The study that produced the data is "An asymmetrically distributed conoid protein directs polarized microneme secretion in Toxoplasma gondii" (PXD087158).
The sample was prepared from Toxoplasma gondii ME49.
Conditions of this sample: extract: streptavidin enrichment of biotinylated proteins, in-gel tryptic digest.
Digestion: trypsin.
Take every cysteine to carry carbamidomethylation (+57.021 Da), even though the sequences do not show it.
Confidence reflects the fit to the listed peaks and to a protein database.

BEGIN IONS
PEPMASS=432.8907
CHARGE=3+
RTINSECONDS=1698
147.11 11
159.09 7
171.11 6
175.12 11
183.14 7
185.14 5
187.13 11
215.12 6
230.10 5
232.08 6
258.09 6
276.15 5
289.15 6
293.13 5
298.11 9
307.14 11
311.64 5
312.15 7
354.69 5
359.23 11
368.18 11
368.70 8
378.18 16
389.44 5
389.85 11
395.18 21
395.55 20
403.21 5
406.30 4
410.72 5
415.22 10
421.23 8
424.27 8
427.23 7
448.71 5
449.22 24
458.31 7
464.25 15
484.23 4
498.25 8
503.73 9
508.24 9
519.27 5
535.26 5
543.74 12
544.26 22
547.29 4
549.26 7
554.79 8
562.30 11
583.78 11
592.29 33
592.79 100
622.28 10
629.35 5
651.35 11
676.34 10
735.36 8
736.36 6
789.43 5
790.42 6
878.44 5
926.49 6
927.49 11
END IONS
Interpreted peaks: 147.11 is y(1); 307.14 is y(2); 378.18 is y(3); 449.22 is y(4); 562.30 is y(5); 676.34 is y(6); 789.43 is y(7); 926.49 is y(8); 592.29 is y(10)²⁺; 508.24 is b(4); 735.36 is b(6); 368.18 is b(6)²⁺; 583.78 is y(10)-NH3²⁺; 622.28 is PCHLN internal
Peptide call: LPCHLNLAACK
Conf.: near certain, 99%
Not ruled out: none found
Modifications: only the fixed ones; Formula: C55H93N17O15S2; Precursor mass error: +1.9 ppm; Bond coverage: 9 of 10; Protein's organism: Toxoplasma gondii